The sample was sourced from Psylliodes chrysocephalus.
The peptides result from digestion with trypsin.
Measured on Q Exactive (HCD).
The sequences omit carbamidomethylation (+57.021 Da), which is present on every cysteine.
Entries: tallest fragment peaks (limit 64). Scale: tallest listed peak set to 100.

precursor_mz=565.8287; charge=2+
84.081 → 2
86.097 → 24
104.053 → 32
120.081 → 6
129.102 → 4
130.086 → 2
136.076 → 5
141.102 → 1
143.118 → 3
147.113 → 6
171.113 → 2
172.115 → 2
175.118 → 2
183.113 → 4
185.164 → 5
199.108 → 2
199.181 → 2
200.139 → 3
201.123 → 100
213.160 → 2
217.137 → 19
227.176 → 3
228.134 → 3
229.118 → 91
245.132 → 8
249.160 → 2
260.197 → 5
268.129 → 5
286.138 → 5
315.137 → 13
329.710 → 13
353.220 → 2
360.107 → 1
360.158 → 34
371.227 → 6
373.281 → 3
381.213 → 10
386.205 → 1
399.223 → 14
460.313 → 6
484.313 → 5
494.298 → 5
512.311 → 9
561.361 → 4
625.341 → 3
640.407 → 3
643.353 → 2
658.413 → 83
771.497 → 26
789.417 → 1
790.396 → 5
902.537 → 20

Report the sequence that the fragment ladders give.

In neutral form, the 2+ precursor at m/z 565.8287 has a mass of 1129.643 Da.

y series | from C-terminus | start H2O + H+ (19.018):
y1 147.113: +128.095 = K
y2 260.197: +113.084 = L/I
y3 373.281: +113.084 = L/I
y4 460.313: +87.032 = S
y5 561.361: +101.048 = T
y6 658.413: +97.052 = P
y7 771.497: +113.084 = L/I
y8 902.537: +131.040 = M
Gap between the last y ion and the whole peptide (MH+): 228.11 = possibly D + L/I, or E + V, or M + P

b ladder, read from the N-terminal end, beginning with a proton (1.007):
b2 229.118: +228.111 = possibly D + L/I, or E + V, or M + P
b3 360.158: +131.040 = M

Reading, N- to C-terminus: (228.111 Da)MLPTSLLK (unresolved stretches are given as masses). L is written for L/I.

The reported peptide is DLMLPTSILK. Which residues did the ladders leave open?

228.111 Da is DL, whose residues add up to 228.111.
Calculated mass 1129.642 Da; observed 1129.643 Da.

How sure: firm
Assignments:
- 147.113: y1
- 260.197: y2
- 373.281: y3
- 460.313: y4
- 561.361: y5
- 658.413: y6
- 329.710: y6 2+
- 771.497: y7
- 902.537: y8
- 229.118: b2
- 360.158: b3
- 129.102: y1-H2O
- 130.086: y1-NH3
- 640.407: y6-H2O
- 201.123: a2
- 171.113: int PT-CO
- 199.108: int PT
- 199.181: int IL-CO
- 217.137: int LM-CO
- 227.176: int IL
- 245.132: int LM
- 268.129: int PTS-H2O
- 286.138: int PTS
- 399.223: int LPTS
- 512.311: int PTSIL
- 84.081: K-NH3 immonium
- 86.097: L/I immonium
- 104.053: M immonium